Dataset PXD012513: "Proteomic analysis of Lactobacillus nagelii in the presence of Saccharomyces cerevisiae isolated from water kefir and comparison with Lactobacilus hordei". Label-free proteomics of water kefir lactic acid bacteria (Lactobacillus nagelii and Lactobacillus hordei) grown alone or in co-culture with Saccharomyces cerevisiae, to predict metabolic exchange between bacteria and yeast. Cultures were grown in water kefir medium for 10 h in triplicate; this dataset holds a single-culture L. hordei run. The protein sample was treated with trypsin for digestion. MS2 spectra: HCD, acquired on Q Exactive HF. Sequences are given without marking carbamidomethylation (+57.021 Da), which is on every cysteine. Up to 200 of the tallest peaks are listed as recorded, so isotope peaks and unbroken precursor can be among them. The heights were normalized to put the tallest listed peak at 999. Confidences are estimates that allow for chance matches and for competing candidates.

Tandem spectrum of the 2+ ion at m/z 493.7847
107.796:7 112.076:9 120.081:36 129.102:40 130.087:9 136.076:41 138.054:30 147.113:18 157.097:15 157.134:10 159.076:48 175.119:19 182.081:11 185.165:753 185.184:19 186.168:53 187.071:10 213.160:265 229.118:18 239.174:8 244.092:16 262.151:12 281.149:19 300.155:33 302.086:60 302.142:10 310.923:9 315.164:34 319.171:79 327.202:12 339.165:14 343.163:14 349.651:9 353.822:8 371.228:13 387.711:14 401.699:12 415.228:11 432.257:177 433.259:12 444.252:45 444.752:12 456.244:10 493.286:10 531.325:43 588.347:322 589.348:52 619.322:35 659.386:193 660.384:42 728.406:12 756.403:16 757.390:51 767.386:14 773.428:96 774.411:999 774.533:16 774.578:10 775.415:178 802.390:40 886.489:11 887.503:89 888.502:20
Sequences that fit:
* VLN(deam)AGVLGSR (99%)
Modified residues: deamidation on N3; Calculated mass: 985.5556 Da; Precursor error: -0.8 ppm; Intensity explained: 86%; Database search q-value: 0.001; From protein: Pyruvate kinase (BSQ49_06445, A0A3Q8CXL4); Position in protein: 147-156; Residues the ladder does not order: none
Annotated peaks: int. GV-28 129.102; int. GV 157.097; int. N(deam)A-28 159.076; y1 175.119; a2 185.165; a2 M+1 186.168; int. N(deam)A 187.071; b2 213.160; int. LN(deam) 229.118; int. N(deam)AG 244.092; y2 262.151; int. LN(deam)A 300.155; y3-17 302.142; y3 319.171; int. GVLG 327.202; int. N(deam)AGV 343.163; y8^2+ 387.711; y4-17 415.228; y4 432.257; y4 M+1 433.259; y9^2+ 444.252; y9^2+ M+1 444.752; b5 456.244; y5 531.325; y6 588.347; y6 M+1 589.348; y7 659.386; y7 M+1 660.384; y8-18 756.403; y8-17 757.390; y8 774.411; y8 M+1 775.415; y9 887.503; y9 M+1 888.502